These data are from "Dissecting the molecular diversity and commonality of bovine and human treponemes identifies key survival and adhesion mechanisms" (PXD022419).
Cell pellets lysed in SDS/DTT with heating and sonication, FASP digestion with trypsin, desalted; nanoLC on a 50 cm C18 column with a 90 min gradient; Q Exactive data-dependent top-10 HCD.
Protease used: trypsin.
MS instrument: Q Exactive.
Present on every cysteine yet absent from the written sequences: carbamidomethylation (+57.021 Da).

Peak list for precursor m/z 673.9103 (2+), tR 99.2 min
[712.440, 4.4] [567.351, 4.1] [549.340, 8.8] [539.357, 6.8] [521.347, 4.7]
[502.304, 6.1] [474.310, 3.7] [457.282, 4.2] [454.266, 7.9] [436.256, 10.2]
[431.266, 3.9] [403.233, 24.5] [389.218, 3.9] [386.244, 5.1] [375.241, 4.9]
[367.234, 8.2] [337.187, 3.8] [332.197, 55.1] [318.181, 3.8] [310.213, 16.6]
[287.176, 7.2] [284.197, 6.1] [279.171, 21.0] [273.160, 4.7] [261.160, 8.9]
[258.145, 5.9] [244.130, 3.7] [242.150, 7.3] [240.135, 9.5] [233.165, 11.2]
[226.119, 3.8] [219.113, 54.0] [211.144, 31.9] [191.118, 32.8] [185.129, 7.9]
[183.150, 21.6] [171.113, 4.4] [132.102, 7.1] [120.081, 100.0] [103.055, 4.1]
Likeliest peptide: AFLAVPLVGSLFI, probability 99%
Elemental formula: C68H107N13O15; Monoisotopic mass: 1345.8010 Da; Explained intensity: 84%; Backbone bonds with an ion: 7 of 12; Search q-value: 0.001; Precursor neutral mass: 1345.806 Da; Specificity: one end was not made by the enzyme; Residues whose order the peaks leave open: A1-F2, P6-L7, V8-L11
Peak identities:
120.081	Imm-F
132.102	y1
171.113	int(AV)
183.150	int(PL-CO)
185.129	int(LA)
191.118	a2
211.144	int(PL)
219.113	b2
226.119	int(VGS-H2O)
240.135	int(GSL-H2O)
244.130	int(VGS)
258.145	int(GSL)
261.160	y2-H2O
279.171	y2
284.197	int(LAV)
310.213	int(VPL)
332.197	b3
367.234	int(PLVG)
375.241	a4
403.233	b4
431.266	int(FLAV)
454.266	int(PLVGS)
474.310	a5
502.304	b5
567.351	int(PLVGSL)
712.440	b7